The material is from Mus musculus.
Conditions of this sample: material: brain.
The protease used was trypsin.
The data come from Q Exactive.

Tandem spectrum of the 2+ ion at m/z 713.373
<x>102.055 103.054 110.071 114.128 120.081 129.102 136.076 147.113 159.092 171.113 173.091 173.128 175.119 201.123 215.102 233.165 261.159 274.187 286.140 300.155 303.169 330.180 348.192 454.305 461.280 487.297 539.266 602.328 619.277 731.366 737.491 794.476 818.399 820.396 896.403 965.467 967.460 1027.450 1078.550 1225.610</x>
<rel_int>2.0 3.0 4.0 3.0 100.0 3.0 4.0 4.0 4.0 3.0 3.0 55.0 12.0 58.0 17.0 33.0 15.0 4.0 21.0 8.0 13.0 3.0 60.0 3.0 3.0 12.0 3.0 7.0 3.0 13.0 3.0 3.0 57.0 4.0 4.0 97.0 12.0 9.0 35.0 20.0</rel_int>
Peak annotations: y1 +R = 175.119; y2 +V = 274.187; y4 +NV = 487.297; y5 +D = 602.328; y6 +E = 731.366; y7 +S = 818.399; y8 +F = 965.467; y9 +L = 1078.550; y10 +F = 1225.610; b2 +SL = 201.123; b3 +F = 348.192; b4 +L = 461.280; b3-H2O = 330.180; a2 = 173.128; internal-LF-CO = 233.165; internal-LF = 261.159; imm. E = 102.055; imm. F = 120.081
Putative IDs:
#1 SLFLFSEDNVVR [almost certain]
Mods: none
Chemical formula: C65H100N16O20
Calculated mass: 1424.7300 Da
Intensity explained: 81%
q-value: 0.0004